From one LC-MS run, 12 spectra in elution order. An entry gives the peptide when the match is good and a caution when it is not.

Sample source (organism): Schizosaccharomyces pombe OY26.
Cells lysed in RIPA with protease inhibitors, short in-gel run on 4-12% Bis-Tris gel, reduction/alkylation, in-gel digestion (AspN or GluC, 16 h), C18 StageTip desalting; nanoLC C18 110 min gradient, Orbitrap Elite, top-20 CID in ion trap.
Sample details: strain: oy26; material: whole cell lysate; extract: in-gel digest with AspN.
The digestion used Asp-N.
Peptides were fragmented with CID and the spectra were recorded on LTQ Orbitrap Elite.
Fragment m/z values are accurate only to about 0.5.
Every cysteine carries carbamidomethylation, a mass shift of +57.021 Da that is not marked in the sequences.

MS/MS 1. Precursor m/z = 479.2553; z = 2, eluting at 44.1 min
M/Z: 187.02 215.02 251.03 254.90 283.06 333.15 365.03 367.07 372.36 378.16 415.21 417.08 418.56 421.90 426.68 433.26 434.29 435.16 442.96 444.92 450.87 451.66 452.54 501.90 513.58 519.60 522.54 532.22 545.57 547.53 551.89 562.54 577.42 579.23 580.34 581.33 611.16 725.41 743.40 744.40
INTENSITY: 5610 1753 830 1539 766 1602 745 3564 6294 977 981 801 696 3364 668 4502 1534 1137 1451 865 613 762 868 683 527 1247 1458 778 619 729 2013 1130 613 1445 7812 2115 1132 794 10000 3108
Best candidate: DVYFGKTK [high, 95%]
PTMs: none; Share of listed intensity explained: 63%; Source protein: F-actin-capping protein subunit beta (acp2, Q9HGP5); Residues: 230-237; Precursor neutral mass: 956.496 Da
Marked peaks: y4 (433.26) | y5 (580.34) | y6 (743.40) | y6(2+) (372.36) | y7(2+) (421.90) | b2 (215.02) | b3 (378.16) | y4-H2O (415.21) | y6-H2O (725.41) | a2 (187.02) | y4 M+1 (434.29) | y5 M+1 (581.33) | y6 M+1 (744.40)

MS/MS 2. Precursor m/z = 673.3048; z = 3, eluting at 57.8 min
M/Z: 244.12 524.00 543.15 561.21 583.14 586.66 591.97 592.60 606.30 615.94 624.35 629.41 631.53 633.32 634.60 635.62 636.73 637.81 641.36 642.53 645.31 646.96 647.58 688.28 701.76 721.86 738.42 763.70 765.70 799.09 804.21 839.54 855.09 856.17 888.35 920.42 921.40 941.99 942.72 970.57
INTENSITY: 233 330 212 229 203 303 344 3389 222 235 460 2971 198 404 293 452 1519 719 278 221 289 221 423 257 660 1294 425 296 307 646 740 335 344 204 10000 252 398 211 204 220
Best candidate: DQPAMTKGRMREFYQC [very high, 98%]
PTMs: only the fixed ones; Share of listed intensity explained: 62%; Source protein: Histidine--tRNA ligase, mitochondrial (hts1, O43011); Residues: 192-207; Precursor neutral mass: 2016.893 Da
Marked peaks: y11(2+) (738.42) | y13(2+) (839.54) | y14(2+) (888.35) | y14(3+) (592.60) | b2 (244.12) | b5 (543.15) | b11(2+) (636.73) | b15(2+) (920.42) | y15-NH3(3+) or y15-H2O(3+) (629.41)

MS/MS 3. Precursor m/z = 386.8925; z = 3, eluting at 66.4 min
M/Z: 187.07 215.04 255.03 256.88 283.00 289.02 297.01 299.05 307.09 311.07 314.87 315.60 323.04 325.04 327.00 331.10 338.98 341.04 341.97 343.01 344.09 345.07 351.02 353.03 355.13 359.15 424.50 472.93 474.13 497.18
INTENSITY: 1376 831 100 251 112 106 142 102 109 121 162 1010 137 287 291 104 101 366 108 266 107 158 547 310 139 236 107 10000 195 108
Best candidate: DVPGGKRAVLF [moderate, 80%]; something unlisted [very low, 20%]
Precursor neutral mass: 1157.656 Da
Marked peaks: y9(2+) (472.93) | y9(3+) (315.60) | b2 (215.04) | b4-H2O (351.02) | a2 (187.07)

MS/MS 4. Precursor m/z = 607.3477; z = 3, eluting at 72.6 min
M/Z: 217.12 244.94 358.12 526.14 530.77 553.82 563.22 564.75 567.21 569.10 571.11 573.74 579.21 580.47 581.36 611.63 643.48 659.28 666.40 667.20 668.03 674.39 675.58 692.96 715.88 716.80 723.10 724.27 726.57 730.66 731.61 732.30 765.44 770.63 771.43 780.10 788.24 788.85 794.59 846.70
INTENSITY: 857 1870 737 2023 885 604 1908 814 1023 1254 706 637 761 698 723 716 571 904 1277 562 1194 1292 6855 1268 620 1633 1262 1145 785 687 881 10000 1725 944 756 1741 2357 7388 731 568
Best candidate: DELLNEAIKKVYRTK [very high, 99%]
PTMs: none; Share of listed intensity explained: 54%; Source protein: Curved DNA-binding protein (cdb4, Q09184); Residues: 57-71; Precursor neutral mass: 1819.021 Da
Marked peaks: y4 (567.21) | y5 (666.40) | y6 (794.59) | y9(2+) (553.82) | y11(2+) (675.58) | y12(2+) (732.30) | y13(2+) (788.85) | y13(3+) (526.14) | b2 (244.94) | b3 (358.12) | a2 (217.12) | y5 M+1 (667.20)

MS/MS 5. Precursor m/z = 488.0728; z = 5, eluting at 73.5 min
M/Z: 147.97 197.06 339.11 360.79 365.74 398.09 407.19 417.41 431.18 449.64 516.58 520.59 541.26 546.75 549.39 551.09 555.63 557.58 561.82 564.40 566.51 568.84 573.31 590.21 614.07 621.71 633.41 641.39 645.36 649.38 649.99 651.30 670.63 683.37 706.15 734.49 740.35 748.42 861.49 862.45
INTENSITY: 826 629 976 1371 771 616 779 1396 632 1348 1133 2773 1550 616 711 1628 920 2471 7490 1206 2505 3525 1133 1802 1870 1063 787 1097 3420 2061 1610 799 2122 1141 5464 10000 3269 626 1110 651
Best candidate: unidentified
Precursor neutral mass: 2435.328 Da

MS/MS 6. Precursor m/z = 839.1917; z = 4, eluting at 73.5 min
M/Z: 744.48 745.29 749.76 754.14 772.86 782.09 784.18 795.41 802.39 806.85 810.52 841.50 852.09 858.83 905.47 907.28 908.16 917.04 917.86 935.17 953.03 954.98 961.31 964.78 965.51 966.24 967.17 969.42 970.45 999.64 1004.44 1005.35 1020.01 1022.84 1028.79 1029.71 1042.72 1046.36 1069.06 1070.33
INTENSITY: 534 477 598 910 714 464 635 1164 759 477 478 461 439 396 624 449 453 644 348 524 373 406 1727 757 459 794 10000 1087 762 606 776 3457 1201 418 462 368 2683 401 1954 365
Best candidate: not identified
Precursor neutral mass: 3352.738 Da

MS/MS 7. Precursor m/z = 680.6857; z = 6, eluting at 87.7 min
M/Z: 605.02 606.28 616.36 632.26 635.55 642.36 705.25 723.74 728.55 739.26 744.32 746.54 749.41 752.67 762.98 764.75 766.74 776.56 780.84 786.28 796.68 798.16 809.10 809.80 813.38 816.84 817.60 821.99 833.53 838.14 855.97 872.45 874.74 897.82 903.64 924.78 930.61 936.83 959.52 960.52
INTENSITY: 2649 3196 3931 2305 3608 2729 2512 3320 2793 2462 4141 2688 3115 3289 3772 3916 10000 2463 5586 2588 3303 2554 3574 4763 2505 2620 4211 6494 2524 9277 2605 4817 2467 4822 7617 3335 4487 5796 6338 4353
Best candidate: DHTNGAHNLLSTYRVAVVRGGMEVEVWKSGAGAQLPMK [low, 60%]; something unlisted [low, 40%]
Precursor neutral mass: 4078.071 Da
Marked peaks: y5 (616.36) | y7 (744.32) | y9 (872.45) | y10 (959.52)

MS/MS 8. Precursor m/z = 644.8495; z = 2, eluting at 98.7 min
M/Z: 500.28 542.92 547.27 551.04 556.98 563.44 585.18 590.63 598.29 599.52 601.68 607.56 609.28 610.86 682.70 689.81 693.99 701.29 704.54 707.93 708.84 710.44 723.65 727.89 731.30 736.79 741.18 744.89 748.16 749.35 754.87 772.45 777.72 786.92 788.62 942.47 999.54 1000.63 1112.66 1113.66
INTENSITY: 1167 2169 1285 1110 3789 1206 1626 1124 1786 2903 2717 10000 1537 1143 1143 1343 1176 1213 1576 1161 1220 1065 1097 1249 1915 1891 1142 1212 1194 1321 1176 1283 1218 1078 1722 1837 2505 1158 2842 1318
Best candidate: unknown
Precursor neutral mass: 1287.684 Da

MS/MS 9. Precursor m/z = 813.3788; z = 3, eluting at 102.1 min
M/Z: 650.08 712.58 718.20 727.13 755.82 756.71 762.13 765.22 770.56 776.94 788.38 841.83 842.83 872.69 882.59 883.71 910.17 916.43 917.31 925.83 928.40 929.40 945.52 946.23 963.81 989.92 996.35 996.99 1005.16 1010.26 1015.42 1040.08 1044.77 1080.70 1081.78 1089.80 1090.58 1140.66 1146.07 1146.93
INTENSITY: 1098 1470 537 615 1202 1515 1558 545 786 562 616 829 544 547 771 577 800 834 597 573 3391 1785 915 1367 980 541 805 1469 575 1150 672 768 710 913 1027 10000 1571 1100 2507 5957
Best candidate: no peptide assigned
Precursor neutral mass: 2437.115 Da

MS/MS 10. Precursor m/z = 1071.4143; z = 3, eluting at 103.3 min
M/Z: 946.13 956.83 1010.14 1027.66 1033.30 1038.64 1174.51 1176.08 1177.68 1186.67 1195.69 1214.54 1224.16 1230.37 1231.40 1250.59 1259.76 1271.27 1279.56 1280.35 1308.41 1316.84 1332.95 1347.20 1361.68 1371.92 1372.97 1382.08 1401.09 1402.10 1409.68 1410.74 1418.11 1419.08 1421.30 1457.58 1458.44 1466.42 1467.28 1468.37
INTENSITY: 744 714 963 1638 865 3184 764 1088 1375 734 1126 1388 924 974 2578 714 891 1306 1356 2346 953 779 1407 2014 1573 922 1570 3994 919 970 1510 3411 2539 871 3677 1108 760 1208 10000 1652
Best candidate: unassigned
Precursor neutral mass: 3211.221 Da

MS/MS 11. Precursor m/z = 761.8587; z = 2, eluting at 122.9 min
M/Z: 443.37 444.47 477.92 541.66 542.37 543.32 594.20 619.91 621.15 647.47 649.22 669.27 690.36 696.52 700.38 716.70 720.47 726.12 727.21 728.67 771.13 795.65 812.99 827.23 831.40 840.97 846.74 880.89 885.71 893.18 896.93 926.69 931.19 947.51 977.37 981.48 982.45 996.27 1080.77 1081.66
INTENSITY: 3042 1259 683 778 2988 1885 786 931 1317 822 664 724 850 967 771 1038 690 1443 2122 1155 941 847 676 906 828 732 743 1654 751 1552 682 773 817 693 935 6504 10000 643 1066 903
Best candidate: DDLVVPFCEAASSL [low, 55%]; something unlisted [low, 45%]
Precursor neutral mass: 1521.703 Da
Marked peaks: y9 (981.48) | y10 (1080.77) | b4 (443.37) | b5 (542.37) | b4 M+1 (444.47) | y10 M+1 (1081.66)

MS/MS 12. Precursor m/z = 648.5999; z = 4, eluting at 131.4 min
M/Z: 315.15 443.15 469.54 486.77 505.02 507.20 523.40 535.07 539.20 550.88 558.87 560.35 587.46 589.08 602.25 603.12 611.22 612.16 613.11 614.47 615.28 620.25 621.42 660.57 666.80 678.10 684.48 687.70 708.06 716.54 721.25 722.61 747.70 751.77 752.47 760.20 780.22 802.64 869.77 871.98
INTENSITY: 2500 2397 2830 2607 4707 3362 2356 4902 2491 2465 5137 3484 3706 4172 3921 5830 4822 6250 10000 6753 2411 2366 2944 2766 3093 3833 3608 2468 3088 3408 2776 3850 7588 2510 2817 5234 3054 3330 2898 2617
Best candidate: DKVNRFDLQHATKKSTALQFML [very low, 35%]; something unlisted [moderate, 65%]
Precursor neutral mass: 2590.370 Da
Marked peaks: y14(2+) (802.64) | b5 (613.11) | b6 (760.20) | b9(2+) (558.87) | a3 (315.15) | y17(3+) or y12-H2O(2+) (660.57)